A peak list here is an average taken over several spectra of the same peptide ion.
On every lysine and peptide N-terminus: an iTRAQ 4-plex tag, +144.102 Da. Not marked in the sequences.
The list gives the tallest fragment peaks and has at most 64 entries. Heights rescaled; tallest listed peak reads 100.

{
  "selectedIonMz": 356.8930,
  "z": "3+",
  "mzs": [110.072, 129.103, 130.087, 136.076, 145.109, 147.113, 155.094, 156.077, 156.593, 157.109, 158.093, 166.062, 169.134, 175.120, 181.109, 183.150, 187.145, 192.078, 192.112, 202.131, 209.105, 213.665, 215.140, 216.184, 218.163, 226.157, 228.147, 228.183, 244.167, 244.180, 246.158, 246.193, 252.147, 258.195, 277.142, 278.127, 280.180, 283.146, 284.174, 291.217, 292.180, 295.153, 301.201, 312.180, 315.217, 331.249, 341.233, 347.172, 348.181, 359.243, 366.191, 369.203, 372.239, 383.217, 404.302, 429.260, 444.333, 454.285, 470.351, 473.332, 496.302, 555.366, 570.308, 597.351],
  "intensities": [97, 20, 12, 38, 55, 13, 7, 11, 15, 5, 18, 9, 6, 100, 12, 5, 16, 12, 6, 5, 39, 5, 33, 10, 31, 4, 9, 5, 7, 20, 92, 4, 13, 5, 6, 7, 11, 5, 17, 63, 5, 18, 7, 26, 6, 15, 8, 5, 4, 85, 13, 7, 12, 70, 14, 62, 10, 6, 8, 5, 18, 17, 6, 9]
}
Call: TIITIAHR (0.99)
Mods: only the fixed ones | Molecular formula: C45[13C]3H85N14[15N]O12 | Bond coverage: 7 of 7 | Protein match: Multidrug resistance protein 1 (PF3D7_0523000, Q7K6A5) | Protein positions: 1364-1371 | Order taken from the database: none
Assigned peaks:
Imm-H	110.07
intact tag	145.11
y_2++	156.59
y_1-H2O	157.11
y_1-NH3	158.09
y_1	175.12
int AH-CO	181.11
int IT-CO	187.15
y_3++	192.11
int AH	209.11
int IT	215.14
a_1	218.16
b_1	246.16
y_2-NH3	295.15
y_2	312.18
a_2	331.25
b_2-H2O	341.23
b_2	359.24
y_3-NH3	366.19
y_3	383.22
a_3	444.33
y_4	496.30
b_4-H2O	555.37
y_5	597.35

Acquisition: The sample originates from Plasmodium falciparum. Peptides were fragmented with HCD.